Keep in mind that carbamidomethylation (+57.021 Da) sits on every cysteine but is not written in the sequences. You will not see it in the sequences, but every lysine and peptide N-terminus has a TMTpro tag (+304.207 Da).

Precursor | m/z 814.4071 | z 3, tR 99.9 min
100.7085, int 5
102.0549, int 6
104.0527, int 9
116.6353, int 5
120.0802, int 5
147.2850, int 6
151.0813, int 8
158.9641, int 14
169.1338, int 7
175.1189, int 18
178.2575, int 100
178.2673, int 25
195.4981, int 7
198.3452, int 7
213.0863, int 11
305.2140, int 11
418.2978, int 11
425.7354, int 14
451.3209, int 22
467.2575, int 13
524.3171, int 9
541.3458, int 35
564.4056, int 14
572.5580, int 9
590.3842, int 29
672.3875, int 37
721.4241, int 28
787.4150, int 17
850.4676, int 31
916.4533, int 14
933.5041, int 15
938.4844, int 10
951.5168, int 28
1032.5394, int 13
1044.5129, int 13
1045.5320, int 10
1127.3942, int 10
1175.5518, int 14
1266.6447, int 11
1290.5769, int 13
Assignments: 102.0549 imm. E; 104.0527 imm. M; 175.1189 y1; 305.2140 intact tag; 418.2978 b1; 524.3171 y5-NH3; 541.3458 y5; 590.3842 b3; 672.3875 y6; 721.4241 b4; 787.4150 y7; 850.4676 b5; 916.4533 y8; 933.5041 b6-H2O; 951.5168 b6; 1044.5129 y9; 1175.5518 y10; 1266.6447 b9; 1290.5769 y11
Best candidate: LTAMETLSDMQEDMPLGVR
Probability correct: 0.99
Other candidates: n/a
Calculated monoisotopic mass: 2440.1973 Da
Mass error: +0.9 ppm
Explained intensity: 53%
Bond coverage: 13 of 18
Precursor neutral mass: 2440.199 Da

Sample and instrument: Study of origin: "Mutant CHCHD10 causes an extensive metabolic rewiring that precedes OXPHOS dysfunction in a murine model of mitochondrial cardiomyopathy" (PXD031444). Species: Mus musculus. Experimental condition: material: heart. Proteins were cut into peptides with trypsin. MS instrument: Orbitrap Fusion Lumos | fragmentation: HCD.